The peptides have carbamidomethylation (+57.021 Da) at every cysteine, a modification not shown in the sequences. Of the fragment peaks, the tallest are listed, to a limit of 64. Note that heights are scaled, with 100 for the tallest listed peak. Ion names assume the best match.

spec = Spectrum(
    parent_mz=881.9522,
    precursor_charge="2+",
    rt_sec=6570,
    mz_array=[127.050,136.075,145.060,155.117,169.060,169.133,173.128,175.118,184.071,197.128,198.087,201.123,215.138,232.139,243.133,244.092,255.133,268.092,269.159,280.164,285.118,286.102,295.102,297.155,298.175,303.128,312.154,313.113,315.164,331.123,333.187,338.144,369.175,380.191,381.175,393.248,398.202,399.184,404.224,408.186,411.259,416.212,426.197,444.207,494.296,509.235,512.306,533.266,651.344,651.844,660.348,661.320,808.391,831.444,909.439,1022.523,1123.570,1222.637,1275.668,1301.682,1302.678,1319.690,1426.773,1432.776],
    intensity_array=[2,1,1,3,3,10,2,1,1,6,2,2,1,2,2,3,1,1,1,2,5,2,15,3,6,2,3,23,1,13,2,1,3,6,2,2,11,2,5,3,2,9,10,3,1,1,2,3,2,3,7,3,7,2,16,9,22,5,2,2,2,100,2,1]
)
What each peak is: 175.118 -> y1, 232.139 -> y2, 333.187 -> y3, 404.224 -> y4, 533.266 -> y5, 661.320 -> y6, 808.391 -> y7, 909.439 -> y8, 1022.523 -> y9, 1123.570 -> y10, 1222.637 -> y11, 1319.690 -> y12, 660.348 -> y12(2+), 1432.776 -> y13, 244.092 -> b3, 331.123 -> b4, 444.207 -> b5, 1301.682 -> y12-H2O, 651.344 -> y12-H2O(2+), 169.060 -> b2-H2O, 313.113 -> b4-H2O, 426.197 -> b5-H2O, 303.128 -> a4, 416.212 -> a5, 127.050 -> int. GS-H2O, 145.060 -> int. GS, 169.133 -> int. PV-CO, 173.128 -> int. SI-CO, 197.128 -> int. PV, 201.123 -> int. SI, 215.138 -> int. TL, 280.164 -> int. SIP-H2O, 298.175 -> int. SIP, 315.164 -> int. GGSI, 411.259 -> int. IPVT, 512.306 -> int. PVTLT, 651.844 -> y12-H2O(2+)+i, 1302.678 -> y12-H2O+i
First choice: EGGSIPVTLTFQEATGR, 0.99
Modified residues: none; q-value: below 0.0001; Protein: Cytosolic non-specific dipeptidase (CNDP2, A0A671W6L7); Measured neutral mass: 1761.890 Da; Residues the ladder does not order: E1-G3

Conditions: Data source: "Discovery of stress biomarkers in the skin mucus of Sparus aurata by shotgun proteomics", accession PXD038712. The sample derives from Sparus aurata. Sample details: material: skin mucus; treatment: hypoxia. Proteins were subjected to digestion with trypsin. Instrument: Q Exactive.